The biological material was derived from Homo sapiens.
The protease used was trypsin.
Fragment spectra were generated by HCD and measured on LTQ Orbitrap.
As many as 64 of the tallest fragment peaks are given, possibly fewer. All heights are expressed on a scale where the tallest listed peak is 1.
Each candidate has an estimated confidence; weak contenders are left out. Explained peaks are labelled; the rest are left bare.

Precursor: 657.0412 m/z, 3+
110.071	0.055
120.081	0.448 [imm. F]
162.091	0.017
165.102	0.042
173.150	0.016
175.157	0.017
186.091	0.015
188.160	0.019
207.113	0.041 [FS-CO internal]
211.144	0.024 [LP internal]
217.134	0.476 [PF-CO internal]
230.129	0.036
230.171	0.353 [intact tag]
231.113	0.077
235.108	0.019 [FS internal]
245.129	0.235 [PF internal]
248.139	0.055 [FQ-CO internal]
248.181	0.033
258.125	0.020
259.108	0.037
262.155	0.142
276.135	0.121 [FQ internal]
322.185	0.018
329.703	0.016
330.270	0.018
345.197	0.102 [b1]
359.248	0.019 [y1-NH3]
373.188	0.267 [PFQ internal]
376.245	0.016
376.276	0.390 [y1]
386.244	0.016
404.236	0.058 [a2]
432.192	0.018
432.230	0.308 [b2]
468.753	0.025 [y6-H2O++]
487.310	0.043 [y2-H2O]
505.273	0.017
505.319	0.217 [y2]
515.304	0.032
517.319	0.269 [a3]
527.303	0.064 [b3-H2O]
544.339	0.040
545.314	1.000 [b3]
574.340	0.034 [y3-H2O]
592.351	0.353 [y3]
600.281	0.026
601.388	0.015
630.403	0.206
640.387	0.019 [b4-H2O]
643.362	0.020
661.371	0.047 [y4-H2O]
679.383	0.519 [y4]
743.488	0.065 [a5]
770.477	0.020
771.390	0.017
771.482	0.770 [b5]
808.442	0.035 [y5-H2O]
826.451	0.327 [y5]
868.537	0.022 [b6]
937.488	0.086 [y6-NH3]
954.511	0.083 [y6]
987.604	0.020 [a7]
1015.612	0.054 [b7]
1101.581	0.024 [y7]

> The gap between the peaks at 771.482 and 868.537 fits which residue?
The match is proline (P): gap 97.055, residue mass 97.053.

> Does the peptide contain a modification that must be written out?
Yes, as follows: a TMT 6/10/11-plex tag on the N-terminus and a TMT 6/10/11-plex tag on K13.

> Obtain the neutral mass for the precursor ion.
From (m/z − 1.00728) × 3 we get 1968.102 Da.

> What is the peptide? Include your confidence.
{"[TMT6plex]-DSLILPFQFSSEK[TMT6plex]": "99%"}

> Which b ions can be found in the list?
b1, b2, b3, b5, b6 and b7.

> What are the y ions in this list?
y1, y2, y3, y4, y5, y6 and y7.